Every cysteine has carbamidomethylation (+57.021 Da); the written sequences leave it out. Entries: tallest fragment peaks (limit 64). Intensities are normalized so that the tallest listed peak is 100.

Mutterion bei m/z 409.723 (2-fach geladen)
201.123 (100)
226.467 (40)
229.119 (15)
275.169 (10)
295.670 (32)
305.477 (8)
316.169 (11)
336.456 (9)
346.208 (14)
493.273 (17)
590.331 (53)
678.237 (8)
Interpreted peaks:
201.12: a2
590.33: y5
295.67: y5++
493.27: y4
229.12: b2
346.21: y3
275.17: y2
Best candidate: DLPFAQK (confidence 0.98)
Chemical formula: C38H59N9O11
Monoisotopic mass: 817.4334 Da
Bond coverage: 4 of 6
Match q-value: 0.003
Order not shown by the fragments: D1-L2, Q6-K7

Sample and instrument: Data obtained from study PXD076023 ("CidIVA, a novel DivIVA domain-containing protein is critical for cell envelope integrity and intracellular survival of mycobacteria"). Recorded for this sample: organism: Mycobacterium smegmatis; material: cell lysate immunoprecipitate; treatment: anti-FLAG pull-down; time: 12 h growth. Proteins were cut into peptides with trypsin. Precursors were fragmented using HCD; instrument: orbitrap.